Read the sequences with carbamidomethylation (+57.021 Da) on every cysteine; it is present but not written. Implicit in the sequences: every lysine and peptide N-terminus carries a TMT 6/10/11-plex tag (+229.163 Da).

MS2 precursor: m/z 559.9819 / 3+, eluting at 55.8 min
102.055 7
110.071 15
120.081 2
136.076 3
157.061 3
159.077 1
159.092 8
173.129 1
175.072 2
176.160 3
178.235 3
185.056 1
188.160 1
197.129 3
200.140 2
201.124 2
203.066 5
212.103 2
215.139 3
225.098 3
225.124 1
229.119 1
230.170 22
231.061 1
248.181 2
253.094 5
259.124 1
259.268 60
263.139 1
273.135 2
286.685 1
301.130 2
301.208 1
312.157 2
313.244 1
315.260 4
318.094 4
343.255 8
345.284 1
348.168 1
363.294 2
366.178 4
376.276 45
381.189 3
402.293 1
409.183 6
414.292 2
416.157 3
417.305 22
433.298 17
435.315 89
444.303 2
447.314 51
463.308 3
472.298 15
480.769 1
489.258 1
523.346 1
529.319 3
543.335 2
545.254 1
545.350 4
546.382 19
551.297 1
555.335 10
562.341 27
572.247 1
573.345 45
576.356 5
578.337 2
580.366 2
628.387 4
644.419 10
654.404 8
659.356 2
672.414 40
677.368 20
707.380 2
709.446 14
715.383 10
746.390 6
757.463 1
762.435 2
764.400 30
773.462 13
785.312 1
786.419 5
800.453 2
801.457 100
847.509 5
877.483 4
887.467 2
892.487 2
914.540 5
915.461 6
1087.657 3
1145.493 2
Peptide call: IETVEISDDAK (99%)
Formula: C67[13C]8H126N14[15N]2O26
Monoisotopic mass: 1676.9238 Da
Error: +0.0 ppm
Bond coverage: 10 of 10
From protein: DNA-directed RNA polymerase subunit alpha (rpoA, P20429)
Position in protein: 9-19
Taxon: Bacillus subtilis
Observed mass: 1676.924 Da
Order not shown by the fragments: none
Annotated peaks:
- y1, 376.28
- y2, 447.31
- y3, 562.34
- y4, 677.37
- y5, 764.40
- y6, 877.48
- b1, 343.26
- b2, 472.30
- b3, 573.35
- b4, 672.41
- b5, 801.46
- b6, 914.54
- y4-H2O, 659.36
- y5-H2O, 746.39
- b3-H2O, 555.34
- b4-H2O, 654.40
- a1, 315.26
- a2, 444.30
- a3, 545.35
- a4, 644.42
- a5, 773.46
- int TV-CO, 173.13
- int SD-CO, 175.07
- int SD-H2O, 185.06
- int TV, 201.12
- int SD, 203.07
- int VE, 229.12
- int DD, 231.06
- int SDD, 318.09
- imm(E), 102.06
- whole tag, 230.17
Likely interfering peptide: ALEGDAEWEAK/3 at m/z 559.63, with b2 414.29, b3 543.34, y3 576.36, b5 715.38, y4 762.44, b6 786.42, b7 915.46

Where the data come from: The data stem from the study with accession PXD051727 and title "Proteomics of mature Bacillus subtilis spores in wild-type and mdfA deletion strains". The biological material was derived from Bacillus subtilis PY79. Experimental condition: strain: PY79; material: mature spores; extract: high pH reversed-phase peptide fraction; fraction: 2. Proteolysis was carried out with trypsin. Tandem mass spectra were obtained on Orbitrap Fusion.